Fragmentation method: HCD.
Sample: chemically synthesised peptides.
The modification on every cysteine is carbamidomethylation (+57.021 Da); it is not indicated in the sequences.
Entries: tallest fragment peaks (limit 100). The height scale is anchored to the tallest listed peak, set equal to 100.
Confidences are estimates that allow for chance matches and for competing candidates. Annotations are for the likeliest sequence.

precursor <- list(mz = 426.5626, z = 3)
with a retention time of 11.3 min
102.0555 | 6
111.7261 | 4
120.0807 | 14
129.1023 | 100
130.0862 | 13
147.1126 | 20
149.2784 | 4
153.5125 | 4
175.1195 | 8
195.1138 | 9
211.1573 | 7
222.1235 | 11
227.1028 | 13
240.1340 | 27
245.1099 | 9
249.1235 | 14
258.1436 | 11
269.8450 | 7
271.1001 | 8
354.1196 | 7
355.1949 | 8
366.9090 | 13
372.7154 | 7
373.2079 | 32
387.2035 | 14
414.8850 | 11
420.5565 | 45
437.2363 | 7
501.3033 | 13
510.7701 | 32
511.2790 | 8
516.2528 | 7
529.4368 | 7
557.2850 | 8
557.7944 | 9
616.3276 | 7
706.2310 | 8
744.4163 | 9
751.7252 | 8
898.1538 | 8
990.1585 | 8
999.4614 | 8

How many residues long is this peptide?
10 residues long.

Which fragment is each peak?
{"102.0555": "a1", "120.0807": "imm(F)", "129.1023": "y1-H2O", "130.0862": "y1-NH3", "147.1126": "y1", "227.1028": "int PE", "240.1340": "b2-H2O", "258.1436": "b2", "355.1949": "y3-H2O", "372.7154": "y6++", "373.2079": "y3", "387.2035": "b3-H2O", "420.5565": "parent-H2O+++", "437.2363": "y7++", "501.3033": "y4", "510.7701": "y8++", "557.2850": "b9-H2O++", "616.3276": "y5", "744.4163": "y6"}

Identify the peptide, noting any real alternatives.
  EKFEKDKPEK (high)

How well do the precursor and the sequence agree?
Calc. m/z 426.5627, error -0.3 ppm.

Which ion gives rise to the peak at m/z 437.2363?
Peak m/z 437.2363 -> y7++: the last 7 residues (EKDKPEK), charge 2+.

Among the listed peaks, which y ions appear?
y1, y3, y4, y5, y6, y7 and y8.

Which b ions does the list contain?
b2.